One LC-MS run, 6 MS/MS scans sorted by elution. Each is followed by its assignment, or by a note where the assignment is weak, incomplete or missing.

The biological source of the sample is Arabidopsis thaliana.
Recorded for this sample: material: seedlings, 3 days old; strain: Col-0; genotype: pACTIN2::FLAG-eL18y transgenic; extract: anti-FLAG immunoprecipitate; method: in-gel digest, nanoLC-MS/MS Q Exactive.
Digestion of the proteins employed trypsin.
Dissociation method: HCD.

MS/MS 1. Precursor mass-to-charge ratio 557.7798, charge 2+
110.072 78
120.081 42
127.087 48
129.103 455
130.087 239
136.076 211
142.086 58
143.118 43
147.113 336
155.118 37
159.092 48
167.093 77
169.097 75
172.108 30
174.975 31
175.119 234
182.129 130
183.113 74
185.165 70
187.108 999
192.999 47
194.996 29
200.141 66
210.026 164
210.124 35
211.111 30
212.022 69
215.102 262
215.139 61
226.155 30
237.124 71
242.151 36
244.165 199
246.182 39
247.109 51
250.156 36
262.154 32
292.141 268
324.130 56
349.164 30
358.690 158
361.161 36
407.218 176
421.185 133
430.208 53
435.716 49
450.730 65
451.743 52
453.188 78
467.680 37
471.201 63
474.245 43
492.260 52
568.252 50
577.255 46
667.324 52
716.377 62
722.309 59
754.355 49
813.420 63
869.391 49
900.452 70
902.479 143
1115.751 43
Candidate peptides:
1. DVSPH(+57.02)EFVK - 0.45
2. DVSPHE(+57.02)FVK - 0.30
The fragments leave the site open.
Marked peaks for the leading candidate: 187.108 = a2 | 129.103 = y1-H2O | 147.113 = y1 | 292.141 = PH(+57.02) internal | 215.102 = b2 | 130.087 = y1-NH3 | 407.218 = y6²⁺ | 358.690 = y5²⁺ | 421.185 = PH(+57.02)E internal | 453.188 = H(+57.02)EF-H2O internal | 110.072 = imm(H) | 900.452 = y7 | 450.730 = y7²⁺ | 471.201 = H(+57.02)EF internal | 813.420 = y6 | 716.377 = y5 | 722.309 = b6 | 324.130 = H(+57.02)E internal | 667.324 = PH(+57.02)EFV internal | 568.252 = PH(+57.02)EF internal | 869.391 = b7 | 120.081 = imm(F) | 246.182 = y2

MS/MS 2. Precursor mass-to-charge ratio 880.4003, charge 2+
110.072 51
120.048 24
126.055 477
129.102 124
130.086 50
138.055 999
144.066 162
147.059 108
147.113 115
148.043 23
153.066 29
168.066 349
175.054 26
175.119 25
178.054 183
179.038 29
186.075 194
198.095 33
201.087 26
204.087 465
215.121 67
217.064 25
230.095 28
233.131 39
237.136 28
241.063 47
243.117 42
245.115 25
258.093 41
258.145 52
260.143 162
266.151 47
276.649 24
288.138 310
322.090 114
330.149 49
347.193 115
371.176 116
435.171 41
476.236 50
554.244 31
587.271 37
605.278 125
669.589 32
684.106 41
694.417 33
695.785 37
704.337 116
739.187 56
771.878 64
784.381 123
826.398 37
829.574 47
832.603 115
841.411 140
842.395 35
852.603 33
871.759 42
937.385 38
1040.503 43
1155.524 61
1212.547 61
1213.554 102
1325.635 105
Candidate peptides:
1. IC(+71.04)M(+15.99)LGDAQHVEEAEK - 0.75
Marked peaks: 288.138 = b2 | 260.143 = a2 | 841.411 = y7 | 605.278 = b5 | 129.102 = y1-H2O | 704.337 = y6 | 371.176 = b3-CH4SO | 147.113 = y1 | 347.193 = y3 | 1325.635 = y12 | 1212.547 = y11 | 1155.524 = b10 | 258.145 = y2-H2O | 110.072 = imm(H) | 130.086 = y1-NH3 | 476.236 = y4 | 1040.503 = y9 | 435.171 = b3 | 587.271 = b5-H2O

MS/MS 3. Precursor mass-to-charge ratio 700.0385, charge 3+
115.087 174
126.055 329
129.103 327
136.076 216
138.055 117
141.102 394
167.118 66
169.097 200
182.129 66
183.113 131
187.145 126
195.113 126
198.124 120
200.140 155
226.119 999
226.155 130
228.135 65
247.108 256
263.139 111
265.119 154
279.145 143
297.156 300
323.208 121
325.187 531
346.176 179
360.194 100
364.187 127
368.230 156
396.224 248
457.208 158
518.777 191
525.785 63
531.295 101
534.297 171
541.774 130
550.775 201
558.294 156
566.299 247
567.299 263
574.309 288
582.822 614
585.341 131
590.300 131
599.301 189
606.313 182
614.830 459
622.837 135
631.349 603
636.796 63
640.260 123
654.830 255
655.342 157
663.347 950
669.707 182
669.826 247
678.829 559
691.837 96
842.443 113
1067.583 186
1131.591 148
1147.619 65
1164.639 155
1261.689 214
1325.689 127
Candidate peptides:
1. APQVYTIPPPKEQM(+57.02)AKDK - 0.10
2. APQVYTIPPPKE(+57.02)QMAKDK - 0.10
3. APQVYTIPPPKEQMAKD(+57.02)K - 0.10
The fragments leave the site open.
Marked peaks for the leading candidate: 663.347 = y11²⁺ | 325.187 = PQV internal | 614.830 = y10²⁺ | 141.102 = a2 | 129.103 = y1-H2O | 297.156 = b3 | 654.830 = y11-NH3²⁺ | 396.224 = b4 | 566.299 = y9²⁺ | 136.076 = imm(Y) | 169.097 = b2 | 606.313 = y10-NH3²⁺ | 346.176 = VYT-H2O internal | 368.230 = a4 | 1131.591 = y9 | 279.145 = b3-H2O | 364.187 = VYT internal | 1325.689 = y11 | 323.208 = PPK internal

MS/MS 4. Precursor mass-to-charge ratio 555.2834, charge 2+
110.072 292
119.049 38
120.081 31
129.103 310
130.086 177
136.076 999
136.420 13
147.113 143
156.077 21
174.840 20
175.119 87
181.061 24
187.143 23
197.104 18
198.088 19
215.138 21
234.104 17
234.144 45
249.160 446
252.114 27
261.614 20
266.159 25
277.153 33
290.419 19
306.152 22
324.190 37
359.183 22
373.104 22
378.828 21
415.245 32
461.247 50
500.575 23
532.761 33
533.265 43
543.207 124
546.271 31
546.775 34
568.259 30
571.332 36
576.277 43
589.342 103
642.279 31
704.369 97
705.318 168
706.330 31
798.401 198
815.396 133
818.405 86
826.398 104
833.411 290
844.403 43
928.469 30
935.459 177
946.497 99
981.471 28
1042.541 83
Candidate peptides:
1. YLEDVIAHK and a sodium ion in place of a proton (+21.982 Da), position not fixed by the fragments - 0.90
Marked peaks: 136.076 = imm(Y) | 249.160 = a2 | 129.103 = y1-H2O | 110.072 = imm(H) | 833.411 = y7 | 798.401 = a7 | 130.086 = y1-NH3 | 147.113 = y1 | 815.396 = y7-H2O | 543.207 = b4 | 826.398 = b7 | 946.497 = y8 | 704.369 = y6 | 546.775 = parent-NH3²⁺ | 277.153 = b2 | 642.279 = b5 | 266.159 = y2-H2O

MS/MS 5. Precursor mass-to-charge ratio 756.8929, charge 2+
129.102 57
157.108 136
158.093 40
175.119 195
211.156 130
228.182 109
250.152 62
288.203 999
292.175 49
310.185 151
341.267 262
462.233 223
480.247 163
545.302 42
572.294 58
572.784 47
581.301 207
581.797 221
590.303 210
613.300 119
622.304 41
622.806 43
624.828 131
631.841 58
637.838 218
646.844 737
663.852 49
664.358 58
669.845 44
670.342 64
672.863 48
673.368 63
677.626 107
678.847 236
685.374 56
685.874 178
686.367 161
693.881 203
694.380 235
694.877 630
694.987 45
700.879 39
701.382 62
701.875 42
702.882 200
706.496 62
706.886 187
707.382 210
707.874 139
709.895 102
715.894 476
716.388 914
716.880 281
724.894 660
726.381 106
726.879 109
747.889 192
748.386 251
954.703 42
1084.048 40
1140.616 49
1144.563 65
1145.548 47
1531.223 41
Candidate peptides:
1. RVIM(+15.99)SSPLSTDLR plus a sodium ion in place of a proton (+21.982 Da), site not determined - 0.40
Marked peaks: 288.203 = y2 | 646.844 = y12-CH4SO²⁺ | 341.267 = a3 | 748.386 = parent-NH3²⁺ | 678.847 = y12²⁺ | 175.119 = y1 | 747.889 = parent-H2O²⁺ | 157.108 = y1-H2O | 613.300 = y5 | 228.182 = a2 | 726.381 = y6 | 670.342 = y12-NH3²⁺ | 669.845 = b12²⁺ | 158.093 = y1-NH3

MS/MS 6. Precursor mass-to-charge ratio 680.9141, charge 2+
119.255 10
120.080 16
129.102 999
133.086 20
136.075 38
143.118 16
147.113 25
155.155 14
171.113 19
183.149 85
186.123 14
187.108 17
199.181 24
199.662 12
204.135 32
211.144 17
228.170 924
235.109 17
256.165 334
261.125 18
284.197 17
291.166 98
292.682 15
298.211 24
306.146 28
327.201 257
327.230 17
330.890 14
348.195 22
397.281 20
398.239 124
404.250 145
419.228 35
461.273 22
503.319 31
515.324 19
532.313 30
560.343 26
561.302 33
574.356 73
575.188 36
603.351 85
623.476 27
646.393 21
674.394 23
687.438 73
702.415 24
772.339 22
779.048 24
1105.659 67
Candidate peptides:
1. (+57.02)-VVAAYLLAVLSGK - 0.75
Marked peaks: 129.102 = a1 | 228.170 = a2 | 256.165 = b2 | 327.201 = b3 | 404.250 = y4 | 398.239 = b4 | 291.166 = y3 | 574.356 = y6 | 687.438 = y7 | 1105.659 = y11 | 136.075 = imm(Y) | 419.228 = AAYL internal | 561.302 = b5 | 204.135 = y2 | 503.319 = y5 | 306.146 = AAY internal | 147.113 = y1 | 298.211 = LLA internal | 461.273 = AYLL internal | 397.281 = LLAV internal | 171.113 = VA internal | 284.197 = LAV internal | 187.108 = y2-NH3 | 235.109 = AY internal | 143.118 = VA-CO internal | 186.123 = y2-H2O